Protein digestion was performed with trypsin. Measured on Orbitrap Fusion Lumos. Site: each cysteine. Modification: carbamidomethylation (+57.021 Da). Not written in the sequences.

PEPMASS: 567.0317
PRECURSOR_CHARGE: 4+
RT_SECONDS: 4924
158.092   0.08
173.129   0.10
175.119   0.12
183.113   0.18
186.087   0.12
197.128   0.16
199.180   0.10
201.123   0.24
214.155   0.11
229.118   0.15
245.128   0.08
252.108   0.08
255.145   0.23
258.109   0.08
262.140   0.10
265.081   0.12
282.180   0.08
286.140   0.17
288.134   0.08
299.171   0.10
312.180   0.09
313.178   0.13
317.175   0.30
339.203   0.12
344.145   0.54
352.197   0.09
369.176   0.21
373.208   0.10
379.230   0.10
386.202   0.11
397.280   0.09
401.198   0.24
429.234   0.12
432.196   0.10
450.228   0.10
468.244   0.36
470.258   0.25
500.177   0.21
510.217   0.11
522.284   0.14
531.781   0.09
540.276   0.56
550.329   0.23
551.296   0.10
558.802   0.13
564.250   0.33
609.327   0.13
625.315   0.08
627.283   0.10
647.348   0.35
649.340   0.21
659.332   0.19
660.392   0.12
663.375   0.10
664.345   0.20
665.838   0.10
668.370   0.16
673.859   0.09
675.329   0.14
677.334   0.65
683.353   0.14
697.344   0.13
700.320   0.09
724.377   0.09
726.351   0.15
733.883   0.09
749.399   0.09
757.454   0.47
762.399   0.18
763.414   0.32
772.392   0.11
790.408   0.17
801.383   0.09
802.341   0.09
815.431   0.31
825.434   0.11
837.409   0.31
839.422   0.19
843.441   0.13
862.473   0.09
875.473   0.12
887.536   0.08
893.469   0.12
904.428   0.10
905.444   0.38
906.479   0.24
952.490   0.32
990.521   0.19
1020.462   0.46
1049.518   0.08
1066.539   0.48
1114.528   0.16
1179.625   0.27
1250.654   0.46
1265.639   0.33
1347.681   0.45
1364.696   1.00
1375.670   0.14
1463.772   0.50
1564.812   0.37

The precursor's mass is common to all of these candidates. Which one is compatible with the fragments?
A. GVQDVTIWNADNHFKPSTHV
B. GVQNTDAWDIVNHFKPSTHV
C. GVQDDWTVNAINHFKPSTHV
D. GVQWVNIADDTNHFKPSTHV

Best fit: C
Matched b and y ions: 6 for A, 7 for B, 13 for C and 6 for D.

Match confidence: 99%
Fragment matches:
1364.696  y12
540.276  y5
1463.772  y13
1066.539  y9
1250.654  y11
1347.681  y12-NH3
1564.812  y14
468.244  y8-NH3²⁺
952.490  y8
815.431  y7
1179.625  y10
255.145  y2
286.140  int. PST
668.370  y6
522.284  y14³⁺
386.202  int. TVNA
299.171  int. NAI
673.859  y12-H2O²⁺
802.341  b7
1049.518  y9-NH3